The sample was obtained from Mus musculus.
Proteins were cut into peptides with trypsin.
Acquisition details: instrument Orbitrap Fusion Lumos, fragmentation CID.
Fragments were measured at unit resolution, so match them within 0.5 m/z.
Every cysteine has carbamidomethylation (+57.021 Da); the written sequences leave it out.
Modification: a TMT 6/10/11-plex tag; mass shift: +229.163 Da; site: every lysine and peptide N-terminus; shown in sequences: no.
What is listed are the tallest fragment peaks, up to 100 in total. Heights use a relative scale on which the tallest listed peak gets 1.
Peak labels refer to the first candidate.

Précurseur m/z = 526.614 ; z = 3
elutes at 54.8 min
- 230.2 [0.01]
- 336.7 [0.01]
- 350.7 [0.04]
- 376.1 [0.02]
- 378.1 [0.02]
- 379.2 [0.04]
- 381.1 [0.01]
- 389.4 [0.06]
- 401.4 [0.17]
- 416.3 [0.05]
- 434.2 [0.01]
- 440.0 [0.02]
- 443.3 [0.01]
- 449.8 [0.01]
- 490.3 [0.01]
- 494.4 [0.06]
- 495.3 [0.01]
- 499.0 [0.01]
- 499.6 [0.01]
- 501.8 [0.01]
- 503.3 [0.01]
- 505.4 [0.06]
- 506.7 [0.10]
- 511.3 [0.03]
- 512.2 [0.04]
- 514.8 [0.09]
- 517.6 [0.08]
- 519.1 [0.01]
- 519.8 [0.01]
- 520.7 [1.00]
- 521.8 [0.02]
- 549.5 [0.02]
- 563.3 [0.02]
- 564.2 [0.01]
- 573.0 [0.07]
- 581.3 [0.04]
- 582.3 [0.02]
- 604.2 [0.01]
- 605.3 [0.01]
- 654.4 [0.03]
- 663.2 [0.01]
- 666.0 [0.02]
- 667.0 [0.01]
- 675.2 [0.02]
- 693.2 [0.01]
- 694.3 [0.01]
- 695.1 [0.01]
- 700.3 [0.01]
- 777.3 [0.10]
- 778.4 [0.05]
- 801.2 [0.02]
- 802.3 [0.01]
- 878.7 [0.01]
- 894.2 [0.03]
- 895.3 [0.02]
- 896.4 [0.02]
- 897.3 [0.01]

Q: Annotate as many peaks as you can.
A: 581.3 y6 | 777.3 y8 +PV | 389.4 y8++ | 416.3 b2 +GE | 563.3 b3 +F | 350.7 b4++ +H | 801.2 b5 +T | 401.4 b5++ | 573.0 y11-H2O++ | 654.4 b11-H2O++ | 520.7 precursor-H2O+++ | 582.3 y6 iso1 | 778.4 y8 iso1 | 802.3 b5 iso1

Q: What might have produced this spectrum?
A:
1. GEFHTPVTVAGPH (confidence 99%)

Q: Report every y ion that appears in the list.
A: y6 and y8.

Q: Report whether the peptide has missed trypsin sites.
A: No missed cleavages.

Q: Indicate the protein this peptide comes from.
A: Diamine oxidase [copper-containing] (Aoc1, Q8JZQ5), residues 289 to 301.